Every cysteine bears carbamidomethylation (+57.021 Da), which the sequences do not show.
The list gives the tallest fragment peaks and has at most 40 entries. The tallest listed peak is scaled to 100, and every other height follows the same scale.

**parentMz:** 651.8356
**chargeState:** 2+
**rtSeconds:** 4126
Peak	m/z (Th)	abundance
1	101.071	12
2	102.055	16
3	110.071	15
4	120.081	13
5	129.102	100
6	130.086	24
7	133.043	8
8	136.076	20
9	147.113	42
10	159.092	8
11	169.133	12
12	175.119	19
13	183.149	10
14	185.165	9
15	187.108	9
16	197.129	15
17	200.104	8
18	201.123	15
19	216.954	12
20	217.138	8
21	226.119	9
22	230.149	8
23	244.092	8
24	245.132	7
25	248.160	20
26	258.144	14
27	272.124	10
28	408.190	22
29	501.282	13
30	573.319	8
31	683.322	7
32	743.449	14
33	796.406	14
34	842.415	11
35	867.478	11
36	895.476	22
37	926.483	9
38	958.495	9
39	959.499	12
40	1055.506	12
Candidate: WDRPQIVCTK
How sure: almost certain, 99%
Elemental formula: C57H91N17O16S; Calculated mass: 1301.6550 Da; Precursor error: +1.2 ppm; Intensity explained: 53%; Bond coverage: 6 of 9; Protein match: Neurocan core protein (NCAN, O14594); Location: 1264-1273; Species: Homo sapiens
Explained peaks: immonium Q at 101.071, y1-18 at 129.102, y1-17 at 130.086, immonium C(cam) at 133.043, y1 at 147.113, immonium W at 159.092, y2-18 at 230.149, y2 at 248.160, y3 at 408.190, y8(2+) at 501.282, b5 at 683.322, b6 at 796.406, a7 at 867.478, b7 at 895.476, b8 at 1055.506

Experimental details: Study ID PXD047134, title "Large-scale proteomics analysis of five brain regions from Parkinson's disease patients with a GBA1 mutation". organism=Homo sapiens. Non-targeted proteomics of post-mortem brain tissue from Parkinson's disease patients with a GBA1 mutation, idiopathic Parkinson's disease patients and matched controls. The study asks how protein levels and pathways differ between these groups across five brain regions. Conditions of this sample: material: brain tissue; clinical group: idiopathic Parkinson's disease. For digestion, trypsin was used. The instrument in this experiment was Q Exactive HF; ions were fragmented by HCD.